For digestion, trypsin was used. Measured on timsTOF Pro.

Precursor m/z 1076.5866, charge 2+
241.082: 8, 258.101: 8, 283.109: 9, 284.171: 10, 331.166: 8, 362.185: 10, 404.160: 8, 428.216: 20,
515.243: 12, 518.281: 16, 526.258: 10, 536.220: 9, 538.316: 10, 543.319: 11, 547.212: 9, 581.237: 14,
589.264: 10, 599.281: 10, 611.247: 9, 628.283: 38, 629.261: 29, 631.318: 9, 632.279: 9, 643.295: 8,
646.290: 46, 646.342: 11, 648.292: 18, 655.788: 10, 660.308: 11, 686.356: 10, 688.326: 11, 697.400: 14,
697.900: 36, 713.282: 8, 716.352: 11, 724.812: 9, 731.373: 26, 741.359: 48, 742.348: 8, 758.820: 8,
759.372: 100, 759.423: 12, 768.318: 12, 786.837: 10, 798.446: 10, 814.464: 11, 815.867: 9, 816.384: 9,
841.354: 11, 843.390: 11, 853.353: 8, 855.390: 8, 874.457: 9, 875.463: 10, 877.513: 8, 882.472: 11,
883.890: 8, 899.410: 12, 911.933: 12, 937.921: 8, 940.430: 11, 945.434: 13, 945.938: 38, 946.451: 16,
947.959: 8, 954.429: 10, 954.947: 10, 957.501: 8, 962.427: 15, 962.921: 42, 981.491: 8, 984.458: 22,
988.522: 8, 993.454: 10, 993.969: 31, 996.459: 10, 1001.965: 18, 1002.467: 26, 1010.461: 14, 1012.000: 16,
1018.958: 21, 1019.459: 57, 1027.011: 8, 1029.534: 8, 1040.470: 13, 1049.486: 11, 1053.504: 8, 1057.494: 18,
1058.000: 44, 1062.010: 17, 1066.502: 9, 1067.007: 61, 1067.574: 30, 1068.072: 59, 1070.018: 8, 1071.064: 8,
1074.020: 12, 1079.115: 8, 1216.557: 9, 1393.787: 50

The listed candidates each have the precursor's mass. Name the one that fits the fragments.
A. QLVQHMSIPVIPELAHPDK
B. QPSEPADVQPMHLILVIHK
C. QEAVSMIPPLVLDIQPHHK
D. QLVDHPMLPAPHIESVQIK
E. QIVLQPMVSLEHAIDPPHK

C (QEAVSMIPPLVLDIQPHHK). Count the b and y ions that match: 0 for A, 2 for B, 11 for C, 0 for D and 1 for E.

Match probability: 0.99
Ions assigned:
241.082 b2-17
284.171 y2
428.216 b4
515.243 b5
518.281 y4
628.283 b6-18
629.261 b6-17
646.290 b6
646.342 y5
697.400 y12^2+
731.373 a7
741.359 b7-18
742.348 b7-17
759.372 b7
759.423 y6
874.457 y7
875.463 y7 13C
1067.574 p-18^2+
1068.072 p-17^2+
1393.787 y12